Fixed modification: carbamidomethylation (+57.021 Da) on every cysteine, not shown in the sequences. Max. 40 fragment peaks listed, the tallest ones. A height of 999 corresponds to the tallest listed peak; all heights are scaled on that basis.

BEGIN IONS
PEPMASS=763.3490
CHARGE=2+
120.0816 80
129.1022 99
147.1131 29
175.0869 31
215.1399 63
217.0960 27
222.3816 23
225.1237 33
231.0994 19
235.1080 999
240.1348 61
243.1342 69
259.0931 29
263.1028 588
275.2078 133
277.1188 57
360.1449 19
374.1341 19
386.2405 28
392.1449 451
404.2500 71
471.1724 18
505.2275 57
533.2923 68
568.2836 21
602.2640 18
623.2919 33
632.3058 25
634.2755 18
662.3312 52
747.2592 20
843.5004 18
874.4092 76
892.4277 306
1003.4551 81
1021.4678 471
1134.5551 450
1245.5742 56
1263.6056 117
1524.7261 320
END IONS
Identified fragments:
imm. F: 120.0816
y_1-18: 129.1022
y_1: 147.1131
int EL-28: 215.1399
int EL-18: 225.1237
int ET: 231.0994
a_2: 235.1080
int EL: 243.1342
int EE: 259.0931
b_2: 263.1028
y_2: 275.2078
int FE: 277.1188
b_3-18: 374.1341
y_3-18: 386.2405
b_3: 392.1449
y_3: 404.2500
b_4: 505.2275
y_4: 533.2923
y_10-18^2: 623.2919
y_10^2: 632.3058
b_5: 634.2755
y_5: 662.3312
y_7-18: 874.4092
y_7: 892.4277
y_8-18: 1003.4551
y_8: 1021.4678
y_9: 1134.5551
y_10-18: 1245.5742
y_10: 1263.6056
Leading candidate: DFELEETEEEKK
Probability correct: 99%
Other candidates: -
Modifications: none; Formula: C65H100N14O28; Theoretical neutral mass: 1524.6831 Da; Bond coverage: 9 of 11; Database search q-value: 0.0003; From protein: Histidine kinase/HSP90-like ATPase domain-containing protein (SMACR_04445, A0A8S8ZWW4); Residues: 526-537

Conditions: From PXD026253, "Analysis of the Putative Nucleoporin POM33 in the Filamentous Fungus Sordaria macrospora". The sample material stems from Sordaria macrospora. Sample conditions: material: mycelium; medium: biomalt maize medium (BMM), liquid; time: 3 days growth; extract: anti-TagRFP-T pulldown, in-gel tryptic digest. Enzyme used for proteolysis: trypsin. Measured on Q Exactive HF. Multiply charged fragments may be listed at their singly charged m/z, since the data were charge-deconvoluted.